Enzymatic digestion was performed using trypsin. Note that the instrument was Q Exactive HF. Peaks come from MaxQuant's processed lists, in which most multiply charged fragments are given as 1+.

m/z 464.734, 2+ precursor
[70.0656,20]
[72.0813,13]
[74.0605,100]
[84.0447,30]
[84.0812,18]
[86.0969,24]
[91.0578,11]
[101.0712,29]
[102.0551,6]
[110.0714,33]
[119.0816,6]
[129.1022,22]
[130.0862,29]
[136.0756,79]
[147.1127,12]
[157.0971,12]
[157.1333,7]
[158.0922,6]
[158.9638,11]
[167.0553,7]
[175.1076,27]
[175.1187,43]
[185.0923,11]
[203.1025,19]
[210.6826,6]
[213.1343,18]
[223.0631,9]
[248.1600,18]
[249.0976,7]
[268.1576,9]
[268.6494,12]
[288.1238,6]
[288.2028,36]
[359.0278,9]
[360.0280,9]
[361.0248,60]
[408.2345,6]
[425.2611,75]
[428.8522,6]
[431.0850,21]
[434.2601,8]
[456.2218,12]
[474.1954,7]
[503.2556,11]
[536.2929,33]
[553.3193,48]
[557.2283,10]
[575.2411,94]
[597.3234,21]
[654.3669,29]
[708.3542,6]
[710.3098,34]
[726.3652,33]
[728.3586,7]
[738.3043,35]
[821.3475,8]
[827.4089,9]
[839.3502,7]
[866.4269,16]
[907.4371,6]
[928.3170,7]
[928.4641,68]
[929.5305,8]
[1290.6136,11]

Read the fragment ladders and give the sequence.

The neutral mass of the precursor (m/z 464.734, 2+) is 927.453 Da.

y ladder (C-terminus first), start = water + proton (19.018):
y1 147.1127: +128.0949 = K
y2 248.1600: +101.0473 = T
y4 434.2601: +186.1001 = a gap that may be S + V (this step gives no order)
y5 597.3234: +163.0633 = Y
y6 726.3652: +129.0418 = E
y7 827.4089: +101.0437 = T
From the end of the y ladder to the whole peptide (MH+): 101.05 = T

Combined: TTEY<186.1001>TK. These steps give only the mass of each gap.

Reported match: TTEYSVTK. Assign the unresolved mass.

SV accounts for the 186.1001 gap (calc. 186.100).
Total: 927.455 Da calculated, 927.453 Da from the precursor.

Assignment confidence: 99%
Assigned peaks:
74.0605 a(1)
136.0756 Y immonium
928.4641 precursor
726.3652 y(6)
84.0447 E-H2O immonium
130.0862 y(1)-NH3
175.1076 a(2)
129.1022 y(1)-H2O
597.3234 y(5)
203.1025 b(2)
248.1600 y(2)
84.0812 K-NH3 immonium
72.0813 V immonium
147.1127 y(1)
456.2218 precursor-NH3++
185.0923 b(2)-H2O
827.4089 y(7)
434.2601 y(4)
708.3542 y(6)-H2O
102.0551 E immonium